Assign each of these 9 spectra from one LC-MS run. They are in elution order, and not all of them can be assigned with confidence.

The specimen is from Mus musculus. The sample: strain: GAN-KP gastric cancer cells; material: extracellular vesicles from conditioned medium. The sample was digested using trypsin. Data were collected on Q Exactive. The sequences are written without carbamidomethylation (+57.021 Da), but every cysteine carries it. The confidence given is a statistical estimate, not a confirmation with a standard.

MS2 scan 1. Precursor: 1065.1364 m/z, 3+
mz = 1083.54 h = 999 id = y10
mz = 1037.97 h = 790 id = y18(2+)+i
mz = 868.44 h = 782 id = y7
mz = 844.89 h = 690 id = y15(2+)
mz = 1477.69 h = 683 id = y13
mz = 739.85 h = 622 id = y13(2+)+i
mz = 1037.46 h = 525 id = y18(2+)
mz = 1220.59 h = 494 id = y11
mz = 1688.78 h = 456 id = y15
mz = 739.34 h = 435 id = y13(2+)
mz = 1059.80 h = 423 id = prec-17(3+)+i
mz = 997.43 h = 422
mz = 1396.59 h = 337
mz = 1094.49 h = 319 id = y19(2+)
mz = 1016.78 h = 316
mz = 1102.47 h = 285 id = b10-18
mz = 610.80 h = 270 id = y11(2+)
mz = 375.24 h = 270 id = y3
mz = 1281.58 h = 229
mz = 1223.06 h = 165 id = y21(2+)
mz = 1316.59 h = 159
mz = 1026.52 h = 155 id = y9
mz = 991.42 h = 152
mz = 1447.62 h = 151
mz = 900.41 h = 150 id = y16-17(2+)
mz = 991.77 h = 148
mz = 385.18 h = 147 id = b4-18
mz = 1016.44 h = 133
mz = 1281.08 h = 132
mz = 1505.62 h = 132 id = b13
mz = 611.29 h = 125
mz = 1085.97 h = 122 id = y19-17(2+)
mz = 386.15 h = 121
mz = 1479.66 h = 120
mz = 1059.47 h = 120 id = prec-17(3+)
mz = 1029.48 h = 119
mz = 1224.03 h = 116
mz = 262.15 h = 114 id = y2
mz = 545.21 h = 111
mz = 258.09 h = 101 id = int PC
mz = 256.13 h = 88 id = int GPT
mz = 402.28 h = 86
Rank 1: FGPTCADEKNPCQPNPCHGSAPCHVLSR - fairly confident

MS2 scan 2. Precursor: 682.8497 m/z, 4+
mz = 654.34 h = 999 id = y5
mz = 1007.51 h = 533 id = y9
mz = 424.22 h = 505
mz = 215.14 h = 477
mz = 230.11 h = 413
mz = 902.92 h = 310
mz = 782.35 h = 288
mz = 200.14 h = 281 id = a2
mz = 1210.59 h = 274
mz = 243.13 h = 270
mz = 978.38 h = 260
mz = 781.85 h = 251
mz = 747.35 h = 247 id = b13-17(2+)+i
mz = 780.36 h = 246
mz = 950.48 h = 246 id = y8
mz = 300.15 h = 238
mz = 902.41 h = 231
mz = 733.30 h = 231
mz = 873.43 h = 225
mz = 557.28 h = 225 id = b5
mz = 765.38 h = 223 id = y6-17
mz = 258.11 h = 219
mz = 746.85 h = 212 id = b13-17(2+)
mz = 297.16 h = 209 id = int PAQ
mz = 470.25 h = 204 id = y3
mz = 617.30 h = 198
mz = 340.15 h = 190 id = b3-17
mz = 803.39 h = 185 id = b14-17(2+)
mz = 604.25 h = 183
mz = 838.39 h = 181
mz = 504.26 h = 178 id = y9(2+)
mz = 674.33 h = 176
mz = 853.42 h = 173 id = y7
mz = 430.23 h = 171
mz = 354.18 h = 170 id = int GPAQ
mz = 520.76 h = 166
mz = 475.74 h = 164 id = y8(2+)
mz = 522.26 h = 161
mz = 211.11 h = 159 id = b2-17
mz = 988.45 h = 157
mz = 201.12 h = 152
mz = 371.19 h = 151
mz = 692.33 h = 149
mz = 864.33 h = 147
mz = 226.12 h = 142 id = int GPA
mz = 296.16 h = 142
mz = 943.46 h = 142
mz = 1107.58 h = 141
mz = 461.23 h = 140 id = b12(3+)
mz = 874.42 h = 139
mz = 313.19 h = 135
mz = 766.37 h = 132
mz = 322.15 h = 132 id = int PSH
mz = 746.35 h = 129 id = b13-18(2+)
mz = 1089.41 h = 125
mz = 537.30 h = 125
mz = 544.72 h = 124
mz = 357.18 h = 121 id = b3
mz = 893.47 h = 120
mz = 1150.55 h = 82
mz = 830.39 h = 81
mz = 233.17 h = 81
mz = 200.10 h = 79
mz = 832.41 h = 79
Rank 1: QVEVTVHKGDQCQLVGPAQPSHWK - fairly confident

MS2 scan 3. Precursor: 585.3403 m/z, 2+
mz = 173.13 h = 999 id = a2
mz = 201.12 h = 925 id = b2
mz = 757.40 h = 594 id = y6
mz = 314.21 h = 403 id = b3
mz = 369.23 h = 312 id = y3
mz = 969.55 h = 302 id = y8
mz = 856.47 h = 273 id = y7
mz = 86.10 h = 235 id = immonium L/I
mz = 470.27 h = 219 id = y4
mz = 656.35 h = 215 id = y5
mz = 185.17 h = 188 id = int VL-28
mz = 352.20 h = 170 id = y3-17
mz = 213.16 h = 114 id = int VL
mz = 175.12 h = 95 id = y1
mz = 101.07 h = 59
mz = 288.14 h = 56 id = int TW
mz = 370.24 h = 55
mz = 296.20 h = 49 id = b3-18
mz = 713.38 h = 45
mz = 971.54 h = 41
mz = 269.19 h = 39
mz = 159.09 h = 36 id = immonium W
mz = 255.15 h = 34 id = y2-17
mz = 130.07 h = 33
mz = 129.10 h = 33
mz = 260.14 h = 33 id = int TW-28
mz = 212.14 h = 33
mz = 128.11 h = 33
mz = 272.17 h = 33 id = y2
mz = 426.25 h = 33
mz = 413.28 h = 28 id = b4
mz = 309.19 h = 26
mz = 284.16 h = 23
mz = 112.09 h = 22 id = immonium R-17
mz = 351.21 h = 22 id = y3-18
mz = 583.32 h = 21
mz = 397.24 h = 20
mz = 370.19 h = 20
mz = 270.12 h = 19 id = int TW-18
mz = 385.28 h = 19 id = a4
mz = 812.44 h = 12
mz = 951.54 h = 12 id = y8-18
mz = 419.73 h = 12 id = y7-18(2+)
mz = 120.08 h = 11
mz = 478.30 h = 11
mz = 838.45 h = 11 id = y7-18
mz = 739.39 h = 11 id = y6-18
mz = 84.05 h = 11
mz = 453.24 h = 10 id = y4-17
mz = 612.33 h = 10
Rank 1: TVLVTWTPPR - confident

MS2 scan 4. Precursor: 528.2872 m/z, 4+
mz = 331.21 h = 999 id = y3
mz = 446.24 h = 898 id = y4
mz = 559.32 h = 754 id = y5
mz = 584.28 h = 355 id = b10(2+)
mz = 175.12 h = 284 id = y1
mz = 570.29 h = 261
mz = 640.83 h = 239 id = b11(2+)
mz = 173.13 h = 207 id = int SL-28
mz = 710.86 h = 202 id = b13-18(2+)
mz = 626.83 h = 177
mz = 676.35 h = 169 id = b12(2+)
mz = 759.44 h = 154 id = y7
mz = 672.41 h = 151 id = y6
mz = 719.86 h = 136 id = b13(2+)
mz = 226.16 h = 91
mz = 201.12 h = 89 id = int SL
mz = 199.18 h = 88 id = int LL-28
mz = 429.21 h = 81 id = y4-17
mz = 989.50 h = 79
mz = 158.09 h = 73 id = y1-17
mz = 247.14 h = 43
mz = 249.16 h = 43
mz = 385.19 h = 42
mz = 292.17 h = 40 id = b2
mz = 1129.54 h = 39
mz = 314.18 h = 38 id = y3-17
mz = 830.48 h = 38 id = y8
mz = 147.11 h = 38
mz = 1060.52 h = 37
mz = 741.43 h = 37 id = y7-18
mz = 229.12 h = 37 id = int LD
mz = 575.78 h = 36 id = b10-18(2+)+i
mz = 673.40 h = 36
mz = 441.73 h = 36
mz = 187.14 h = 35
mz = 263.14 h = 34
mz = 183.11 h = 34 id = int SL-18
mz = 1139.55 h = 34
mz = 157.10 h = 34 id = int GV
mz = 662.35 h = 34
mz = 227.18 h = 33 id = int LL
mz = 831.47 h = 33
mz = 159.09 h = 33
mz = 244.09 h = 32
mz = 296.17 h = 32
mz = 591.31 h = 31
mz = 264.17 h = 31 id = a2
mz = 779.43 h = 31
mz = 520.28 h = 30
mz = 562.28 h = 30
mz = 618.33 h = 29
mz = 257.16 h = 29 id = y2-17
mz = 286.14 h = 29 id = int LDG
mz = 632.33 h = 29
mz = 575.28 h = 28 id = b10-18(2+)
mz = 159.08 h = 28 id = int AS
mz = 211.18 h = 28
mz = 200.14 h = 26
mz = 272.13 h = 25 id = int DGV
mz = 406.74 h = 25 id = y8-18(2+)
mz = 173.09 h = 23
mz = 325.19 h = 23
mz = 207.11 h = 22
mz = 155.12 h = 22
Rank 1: KYSSTERDSLLASLLDGVR - confident

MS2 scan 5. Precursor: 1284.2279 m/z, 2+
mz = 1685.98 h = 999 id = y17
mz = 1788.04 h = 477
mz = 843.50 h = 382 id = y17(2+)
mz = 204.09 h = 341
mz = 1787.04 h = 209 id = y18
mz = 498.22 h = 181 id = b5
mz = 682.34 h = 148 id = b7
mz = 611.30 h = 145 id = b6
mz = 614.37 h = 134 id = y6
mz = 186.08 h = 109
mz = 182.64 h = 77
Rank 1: DPVGEIAVTPPTPVSLPVALPAVATR - tentative

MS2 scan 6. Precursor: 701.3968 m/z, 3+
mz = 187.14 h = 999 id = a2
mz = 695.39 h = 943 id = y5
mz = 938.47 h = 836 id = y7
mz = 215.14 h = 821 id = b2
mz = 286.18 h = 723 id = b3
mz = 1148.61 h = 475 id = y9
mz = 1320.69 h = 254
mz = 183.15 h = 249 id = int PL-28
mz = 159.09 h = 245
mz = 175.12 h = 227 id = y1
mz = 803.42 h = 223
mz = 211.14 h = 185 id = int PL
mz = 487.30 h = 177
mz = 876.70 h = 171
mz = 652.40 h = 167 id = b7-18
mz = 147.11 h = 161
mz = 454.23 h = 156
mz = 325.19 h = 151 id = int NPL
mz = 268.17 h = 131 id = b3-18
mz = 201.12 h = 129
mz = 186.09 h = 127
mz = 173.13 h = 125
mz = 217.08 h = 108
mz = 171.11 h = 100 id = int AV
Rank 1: TLAVITAIGNPLNEPLFYR - fairly confident

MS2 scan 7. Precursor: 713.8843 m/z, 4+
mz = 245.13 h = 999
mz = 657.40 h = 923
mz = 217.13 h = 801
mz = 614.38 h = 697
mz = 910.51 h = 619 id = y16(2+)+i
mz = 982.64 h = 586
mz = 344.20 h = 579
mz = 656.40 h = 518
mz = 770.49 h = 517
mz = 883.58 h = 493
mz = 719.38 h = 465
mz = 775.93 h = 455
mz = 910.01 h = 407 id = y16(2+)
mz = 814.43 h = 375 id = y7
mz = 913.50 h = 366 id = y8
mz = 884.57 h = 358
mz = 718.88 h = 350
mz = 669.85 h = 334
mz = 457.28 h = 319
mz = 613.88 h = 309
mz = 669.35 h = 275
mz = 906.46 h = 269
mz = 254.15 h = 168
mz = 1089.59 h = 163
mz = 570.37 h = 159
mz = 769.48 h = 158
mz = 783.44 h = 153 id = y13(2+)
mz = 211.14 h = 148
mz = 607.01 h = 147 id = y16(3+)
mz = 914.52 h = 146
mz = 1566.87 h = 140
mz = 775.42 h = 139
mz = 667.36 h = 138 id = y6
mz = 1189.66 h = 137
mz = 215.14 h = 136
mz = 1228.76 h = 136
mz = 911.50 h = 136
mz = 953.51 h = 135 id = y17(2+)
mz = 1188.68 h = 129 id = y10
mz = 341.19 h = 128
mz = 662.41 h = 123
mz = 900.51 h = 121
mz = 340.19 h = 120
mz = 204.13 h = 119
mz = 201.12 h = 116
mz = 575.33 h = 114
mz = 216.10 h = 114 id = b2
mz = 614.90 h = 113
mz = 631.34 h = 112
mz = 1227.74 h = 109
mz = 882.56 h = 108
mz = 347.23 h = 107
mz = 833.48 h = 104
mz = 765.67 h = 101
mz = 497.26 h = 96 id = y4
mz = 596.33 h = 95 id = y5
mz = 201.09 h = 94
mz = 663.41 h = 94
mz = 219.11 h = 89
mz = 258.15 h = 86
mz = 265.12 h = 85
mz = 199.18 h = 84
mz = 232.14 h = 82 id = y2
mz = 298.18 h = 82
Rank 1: NTFAEITGLSPGVTYLFKVFAVHQGR - fairly confident

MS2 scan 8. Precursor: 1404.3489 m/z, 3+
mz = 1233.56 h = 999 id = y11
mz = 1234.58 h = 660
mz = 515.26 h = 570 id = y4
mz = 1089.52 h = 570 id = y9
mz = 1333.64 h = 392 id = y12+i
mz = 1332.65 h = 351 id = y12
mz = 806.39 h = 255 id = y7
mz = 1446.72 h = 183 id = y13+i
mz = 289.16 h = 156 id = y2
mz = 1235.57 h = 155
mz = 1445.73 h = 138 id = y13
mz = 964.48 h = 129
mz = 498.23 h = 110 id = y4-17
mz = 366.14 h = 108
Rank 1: IFSGPSSEQFGYSVQQLTNPQGNWLLVGSPWSGFPENR - tentative

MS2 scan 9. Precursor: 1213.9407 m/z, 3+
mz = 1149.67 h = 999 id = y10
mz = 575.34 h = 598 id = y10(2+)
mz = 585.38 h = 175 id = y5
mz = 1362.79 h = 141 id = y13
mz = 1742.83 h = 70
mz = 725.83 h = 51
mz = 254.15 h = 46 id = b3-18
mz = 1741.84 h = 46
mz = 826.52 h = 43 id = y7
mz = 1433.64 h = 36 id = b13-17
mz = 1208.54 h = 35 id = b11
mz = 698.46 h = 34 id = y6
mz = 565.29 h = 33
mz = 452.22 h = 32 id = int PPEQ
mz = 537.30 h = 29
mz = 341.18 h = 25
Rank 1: ATVFSVDQDNMLEMADAYYLGGVPPEQLPLSLR - tentative